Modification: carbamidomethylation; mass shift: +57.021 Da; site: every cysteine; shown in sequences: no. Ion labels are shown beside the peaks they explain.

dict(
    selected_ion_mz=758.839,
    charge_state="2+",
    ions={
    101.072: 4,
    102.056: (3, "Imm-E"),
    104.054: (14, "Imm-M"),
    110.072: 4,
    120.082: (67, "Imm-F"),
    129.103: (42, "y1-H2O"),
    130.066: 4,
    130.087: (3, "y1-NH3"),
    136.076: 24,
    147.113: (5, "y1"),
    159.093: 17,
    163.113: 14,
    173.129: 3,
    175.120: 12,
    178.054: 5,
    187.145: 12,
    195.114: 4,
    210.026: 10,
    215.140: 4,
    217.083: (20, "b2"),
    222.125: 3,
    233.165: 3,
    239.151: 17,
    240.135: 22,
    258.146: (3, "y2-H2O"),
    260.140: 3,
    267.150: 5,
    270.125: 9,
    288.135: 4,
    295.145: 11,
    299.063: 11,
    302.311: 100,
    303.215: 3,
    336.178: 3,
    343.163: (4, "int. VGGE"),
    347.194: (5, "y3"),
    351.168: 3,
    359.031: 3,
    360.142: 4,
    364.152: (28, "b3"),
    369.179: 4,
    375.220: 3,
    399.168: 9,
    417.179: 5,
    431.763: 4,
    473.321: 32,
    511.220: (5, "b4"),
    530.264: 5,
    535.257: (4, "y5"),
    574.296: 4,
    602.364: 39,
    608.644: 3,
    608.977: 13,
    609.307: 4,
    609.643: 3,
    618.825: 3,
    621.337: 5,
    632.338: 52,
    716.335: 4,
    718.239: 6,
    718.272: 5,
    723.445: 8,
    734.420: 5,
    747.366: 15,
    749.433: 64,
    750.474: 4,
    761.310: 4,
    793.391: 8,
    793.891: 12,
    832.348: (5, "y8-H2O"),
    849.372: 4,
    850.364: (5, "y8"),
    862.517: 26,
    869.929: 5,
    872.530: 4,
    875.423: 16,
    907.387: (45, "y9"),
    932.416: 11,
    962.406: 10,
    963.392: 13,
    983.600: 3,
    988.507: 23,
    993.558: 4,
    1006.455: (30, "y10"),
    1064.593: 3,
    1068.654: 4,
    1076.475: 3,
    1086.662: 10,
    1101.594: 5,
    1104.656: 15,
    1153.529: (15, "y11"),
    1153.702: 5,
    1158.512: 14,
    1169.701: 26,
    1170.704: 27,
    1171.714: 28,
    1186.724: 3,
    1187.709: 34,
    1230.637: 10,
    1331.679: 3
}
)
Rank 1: TDFFVGGEEGMAEK [confident, 99%]
Modifications: none; Molecular formula: C66H97N15O24S; Calculated monoisotopic mass: 1515.6552 Da; Protein: Nuclear migration protein nudC (NUDC, Q17QG2); Protein positions: 40-53; Order taken from the database: T1-D2, G7-E9, G10-M11, A12-E13

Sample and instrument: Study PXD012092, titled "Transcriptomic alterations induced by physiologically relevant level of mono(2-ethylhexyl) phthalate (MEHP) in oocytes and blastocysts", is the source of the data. This sample is of Bos taurus origin. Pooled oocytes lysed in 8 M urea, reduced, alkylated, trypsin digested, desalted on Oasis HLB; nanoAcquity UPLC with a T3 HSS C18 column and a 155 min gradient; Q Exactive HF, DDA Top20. Experimental condition: material: in vitro matured oocytes (pool of 200). Digested with trypsin.